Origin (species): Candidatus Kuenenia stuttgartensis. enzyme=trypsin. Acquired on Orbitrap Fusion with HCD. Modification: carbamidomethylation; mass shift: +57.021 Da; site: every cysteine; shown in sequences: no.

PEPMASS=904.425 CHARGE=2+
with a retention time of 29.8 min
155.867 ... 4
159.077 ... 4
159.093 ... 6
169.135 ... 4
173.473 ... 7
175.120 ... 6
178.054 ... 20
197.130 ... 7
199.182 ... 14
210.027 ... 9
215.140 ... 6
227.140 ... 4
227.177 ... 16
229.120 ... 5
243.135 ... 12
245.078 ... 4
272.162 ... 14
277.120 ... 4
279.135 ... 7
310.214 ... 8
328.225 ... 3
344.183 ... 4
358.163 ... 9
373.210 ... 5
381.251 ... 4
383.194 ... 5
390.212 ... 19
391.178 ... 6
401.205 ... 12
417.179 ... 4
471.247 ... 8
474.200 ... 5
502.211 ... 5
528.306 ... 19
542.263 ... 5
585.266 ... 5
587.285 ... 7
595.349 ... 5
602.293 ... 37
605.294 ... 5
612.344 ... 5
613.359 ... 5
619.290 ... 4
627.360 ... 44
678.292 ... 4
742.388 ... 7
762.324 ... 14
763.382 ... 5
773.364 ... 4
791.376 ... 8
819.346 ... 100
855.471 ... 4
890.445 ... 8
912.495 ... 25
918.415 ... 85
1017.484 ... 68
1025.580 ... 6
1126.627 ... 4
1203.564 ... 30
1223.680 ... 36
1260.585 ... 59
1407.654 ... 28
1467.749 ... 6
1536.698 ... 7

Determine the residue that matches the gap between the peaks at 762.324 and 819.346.
gap=57.022; residue=glycine (G); residue mass=57.021

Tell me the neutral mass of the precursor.
1806.835 Da, the result of (m/z minus 1.00728) times 2.

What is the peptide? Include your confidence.
SAIEFGWVVGCPDNTR
Conf.: very strong

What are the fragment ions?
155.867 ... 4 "none"
159.077 ... 4 "b2"
159.093 ... 6 "W immonium"
169.135 ... 4 "none"
173.473 ... 7 "none"
175.120 ... 6 "y1"
178.054 ... 20 "none"
197.130 ... 7 "none"
199.182 ... 14 "none"
210.027 ... 9 "none"
215.140 ... 6 "internal IE-CO"
227.140 ... 4 "none"
227.177 ... 16 "none"
229.120 ... 5 "none"
243.135 ... 12 "internal IE"
245.078 ... 4 "none"
272.162 ... 14 "b3"
277.120 ... 4 "internal EF"
279.135 ... 7 "none"
310.214 ... 8 "none"
328.225 ... 3 "none"
344.183 ... 4 "none"
358.163 ... 9 "none"
373.210 ... 5 "a4"
381.251 ... 4 "none"
383.194 ... 5 "b4-H2O"
390.212 ... 19 "y3"
391.178 ... 6 "internal FGW"
401.205 ... 12 "b4"
417.179 ... 4 "none"
471.247 ... 8 "none"
474.200 ... 5 "none"
502.211 ... 5 "none"
528.306 ... 19 "none"
542.263 ... 5 "none"
585.266 ... 5 "y5-NH3"
587.285 ... 7 "b6-H2O"
595.349 ... 5 "none"
602.293 ... 37 "y5"
605.294 ... 5 "b6"
612.344 ... 5 "none"
613.359 ... 5 "none"
619.290 ... 4 "none"
627.360 ... 44 "none"
678.292 ... 4 "none"
742.388 ... 7 "none"
762.324 ... 14 "y6"
763.382 ... 5 "a7"
773.364 ... 4 "b7-H2O"
791.376 ... 8 "b7"
819.346 ... 100 "y7"
855.471 ... 4 "none"
890.445 ... 8 "b8"
912.495 ... 25 "none"
918.415 ... 85 "y8"
1017.484 ... 68 "y9"
1025.580 ... 6 "none"
1126.627 ... 4 "none"
1203.564 ... 30 "y10"
1223.680 ... 36 "none"
1260.585 ... 59 "y11"
1407.654 ... 28 "y12"
1467.749 ... 6 "none"
1536.698 ... 7 "y13"

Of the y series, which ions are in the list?
y1, y3, y5, y6, y7, y8, y9, y10, y11, y12 and y13.

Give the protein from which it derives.
DevR family CRISPR-associated autoregulator (KSMBR1_0479, Q1Q4B5, Kuenenia stuttgartiensis), residues 145 to 160; number of other genes with the same peptide: 1.